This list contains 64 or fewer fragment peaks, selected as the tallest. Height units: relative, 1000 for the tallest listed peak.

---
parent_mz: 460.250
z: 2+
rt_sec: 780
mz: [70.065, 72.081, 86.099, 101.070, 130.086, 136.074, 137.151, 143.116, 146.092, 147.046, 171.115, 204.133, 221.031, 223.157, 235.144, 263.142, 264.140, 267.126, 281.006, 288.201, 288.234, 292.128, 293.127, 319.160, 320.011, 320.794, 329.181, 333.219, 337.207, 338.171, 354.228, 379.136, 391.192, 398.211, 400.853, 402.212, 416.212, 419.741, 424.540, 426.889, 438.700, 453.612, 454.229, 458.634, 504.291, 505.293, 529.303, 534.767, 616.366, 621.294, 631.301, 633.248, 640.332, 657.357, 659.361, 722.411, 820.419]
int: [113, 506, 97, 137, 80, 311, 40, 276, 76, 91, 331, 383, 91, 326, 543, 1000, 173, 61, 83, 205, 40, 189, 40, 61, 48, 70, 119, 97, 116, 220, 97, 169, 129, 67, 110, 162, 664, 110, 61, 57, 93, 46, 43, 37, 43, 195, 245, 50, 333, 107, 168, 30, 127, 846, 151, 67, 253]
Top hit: VYQLPDGK
Estimated probability: 99%
Elemental formula: C42H66N10O13
Monoisotopic mass: 918.4811 Da
Explained intensity: 57%
Bond coverage: 6 of 7
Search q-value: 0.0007
Species: Equus caballus
Neutral mass: 918.485 Da
Order taken from the database: G7-K8
Marked peaks: 70.065 (imm P) | 72.081 (imm V) | 86.099 (imm L/I) | 101.070 (imm Q) | 130.086 (y1-NH3) | 136.074 (imm Y) | 204.133 (y2) | 235.144 (a2) | 263.142 (b2) | 292.128 (internal-YQ) | 319.160 (y3) | 329.181 (y6++) | 391.192 (b3) | 398.211 (y4-H2O) | 416.212 (y4) | 454.229 (internal-QLPD) | 504.291 (b4) | 529.303 (y5) | 640.332 (y6-NH3) | 657.357 (y6) | 820.419 (y7)

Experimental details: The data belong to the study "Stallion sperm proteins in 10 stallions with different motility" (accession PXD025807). The origin of the sample is Equus caballus. The sample: material: spermatozoa; method: reversed-phase UHPLC, positive ESI, Q-TOF, auto MS/MS, label-free. Digestion: trypsin. Method used for fragmentation: CID.